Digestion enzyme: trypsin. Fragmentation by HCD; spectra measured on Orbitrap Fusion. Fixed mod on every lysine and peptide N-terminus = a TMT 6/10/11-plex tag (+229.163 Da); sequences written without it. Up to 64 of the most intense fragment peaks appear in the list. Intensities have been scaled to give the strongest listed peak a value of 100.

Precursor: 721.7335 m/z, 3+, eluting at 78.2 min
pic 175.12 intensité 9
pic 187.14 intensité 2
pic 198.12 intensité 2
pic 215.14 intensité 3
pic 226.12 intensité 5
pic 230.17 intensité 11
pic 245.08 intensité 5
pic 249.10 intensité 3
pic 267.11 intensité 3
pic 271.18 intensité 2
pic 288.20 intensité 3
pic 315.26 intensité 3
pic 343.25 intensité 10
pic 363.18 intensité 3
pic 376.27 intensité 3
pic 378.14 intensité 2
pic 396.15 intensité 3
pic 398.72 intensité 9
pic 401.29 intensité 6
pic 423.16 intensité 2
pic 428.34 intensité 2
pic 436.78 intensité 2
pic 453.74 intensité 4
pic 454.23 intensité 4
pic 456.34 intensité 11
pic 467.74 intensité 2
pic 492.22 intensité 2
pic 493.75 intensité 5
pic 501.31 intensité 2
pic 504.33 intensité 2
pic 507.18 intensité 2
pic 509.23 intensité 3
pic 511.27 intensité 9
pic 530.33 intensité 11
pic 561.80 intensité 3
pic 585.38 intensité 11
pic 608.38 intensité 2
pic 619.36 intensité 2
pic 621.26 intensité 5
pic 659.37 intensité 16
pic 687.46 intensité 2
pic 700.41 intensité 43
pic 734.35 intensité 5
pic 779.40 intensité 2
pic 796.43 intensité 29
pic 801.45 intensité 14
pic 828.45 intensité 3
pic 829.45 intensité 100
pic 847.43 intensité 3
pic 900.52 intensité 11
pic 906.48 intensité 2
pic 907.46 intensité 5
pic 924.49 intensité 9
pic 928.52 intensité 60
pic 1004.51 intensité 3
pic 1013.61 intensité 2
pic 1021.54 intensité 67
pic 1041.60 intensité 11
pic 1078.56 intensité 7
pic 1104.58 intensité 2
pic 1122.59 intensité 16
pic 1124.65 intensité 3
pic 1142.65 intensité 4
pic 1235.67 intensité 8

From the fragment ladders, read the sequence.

Precursor record: m/z 721.7335 | charge 3+ | neutral mass 2162.179 Da.

With water plus a proton (19.018) as the starting point, the y ladder from the C-terminus reads:
y1 175.12: +156.10 = R
y2 288.20: +113.08 = L/I
y3 401.29: +113.09 = L/I
y4 530.33: +129.04 = E
y5 659.37: +129.04 = E
y6 796.43: +137.06 = H
y7 924.49: +128.06 = Q
y8 1021.54: +97.05 = P
y9 1122.59: +101.05 = T
y10 1235.67: +113.08 = L/I
Whole peptide (MH+) minus the last y ion: 927.52 = an open gap

The b series goes from the N-terminus, and its starting value is a proton (1.007):
b1 343.25: +342.24 = L/I with the terminal +229.16
b2 456.34: +113.09 = L/I
b3 585.38: +129.04 = E
b4 700.41: +115.03 = D
b5 829.45: +129.04 = E
b6 928.52: +99.07 = V
b7 1041.60: +113.08 = L/I
b8 1142.65: +101.05 = T

The peptide comes out as LIEDEVITPQHEEIIR, calculated mass 2162.179 Da. The masses do not tell L from I, so that choice is not read from the ladders.

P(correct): 0.99
Annotation:
m/z 829.45: b5
m/z 1021.54: y8
m/z 928.52: b6
m/z 700.41: b4
m/z 796.43: y6
m/z 1122.59: y9
m/z 659.37: y5
m/z 801.45: a5
m/z 456.34: b2
m/z 585.38: b3
m/z 1041.60: b7
m/z 530.33: y4
m/z 230.17: whole tag
m/z 900.52: a6
m/z 343.25: b1
m/z 398.72: y6++
m/z 511.27: y8++
m/z 175.12: y1
m/z 924.49: y7
m/z 1235.67: y10
m/z 401.29: y3
m/z 226.12: internal PQ
m/z 734.35: internal PQHEEI
m/z 621.26: internal PQHEE
m/z 907.46: y7-NH3
m/z 245.08: internal ED
m/z 1142.65: b8
m/z 454.23: y7-NH3++
m/z 453.74: y7-H2O++
m/z 1004.51: y8-NH3
m/z 215.14: internal IT
m/z 315.26: a1
m/z 509.23: internal HEEI
m/z 288.20: y2
m/z 267.11: internal HE
m/z 561.80: y9++
m/z 363.18: internal PQH
m/z 396.15: internal HEE
m/z 1124.65: b8-H2O
m/z 249.10: internal HE-H2O
m/z 378.14: internal HEE-H2O
m/z 779.40: y6-NH3
m/z 198.12: internal PQ-CO
m/z 906.48: y7-H2O
m/z 271.18: y2-NH3
m/z 492.22: internal PQHE
m/z 1104.58: y9-H2O
m/z 187.14: internal IT-CO
m/z 428.34: a2
m/z 1013.61: a7